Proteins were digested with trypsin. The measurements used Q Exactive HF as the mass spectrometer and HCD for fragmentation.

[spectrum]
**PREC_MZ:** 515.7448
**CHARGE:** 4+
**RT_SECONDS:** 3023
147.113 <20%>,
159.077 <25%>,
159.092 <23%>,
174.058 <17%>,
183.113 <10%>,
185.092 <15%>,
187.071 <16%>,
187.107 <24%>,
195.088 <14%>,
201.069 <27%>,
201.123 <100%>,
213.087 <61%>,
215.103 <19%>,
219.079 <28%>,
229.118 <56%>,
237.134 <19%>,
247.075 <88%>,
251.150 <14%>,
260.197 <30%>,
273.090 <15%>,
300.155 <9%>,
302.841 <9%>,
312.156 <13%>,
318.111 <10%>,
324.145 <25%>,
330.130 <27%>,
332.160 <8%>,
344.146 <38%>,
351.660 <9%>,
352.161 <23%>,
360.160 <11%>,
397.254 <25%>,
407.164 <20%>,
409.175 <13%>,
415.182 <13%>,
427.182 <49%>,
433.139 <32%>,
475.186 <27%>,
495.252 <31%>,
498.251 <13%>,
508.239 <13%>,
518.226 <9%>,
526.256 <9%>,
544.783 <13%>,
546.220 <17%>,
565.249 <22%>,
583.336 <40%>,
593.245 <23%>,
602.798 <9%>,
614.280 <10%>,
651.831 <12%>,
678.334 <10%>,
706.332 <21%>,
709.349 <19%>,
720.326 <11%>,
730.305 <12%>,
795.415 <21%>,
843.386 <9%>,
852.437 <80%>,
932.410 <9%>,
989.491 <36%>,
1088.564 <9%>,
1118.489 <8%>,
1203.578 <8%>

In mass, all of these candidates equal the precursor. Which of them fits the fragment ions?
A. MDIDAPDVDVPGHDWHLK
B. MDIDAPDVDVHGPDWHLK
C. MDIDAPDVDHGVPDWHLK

B: MDIDAPDVDVHGPDWHLK. Match counts for b and y ions: 15 for A, 17 for B and 14 for C.

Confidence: near certain, 99%
Marked peaks: 247.075: b2 | 852.437: y7 | 427.182: internal-PDVD | 583.336: y4 | 344.146: internal-DID | 989.491: y8 | 495.252: y8^2+ | 260.197: y2 | 219.079: a2 | 330.130: internal-DVD | 475.186: b4 | 397.254: y3 | 159.092: immonium W | 352.161: internal-DVH | 795.415: y6 | 147.113: y1 | 709.349: y12^2+ | 546.220: b5 | 312.156: internal-PDV | 415.182: internal-DIDA | 544.783: y9^2+ | 651.831: y11^2+ | 730.305: b14-H2O^2+ | 360.160: b3 | 1088.564: y9 | 518.226: a5 | 300.155: internal-IDA | 332.160: a3 | 1203.578: y10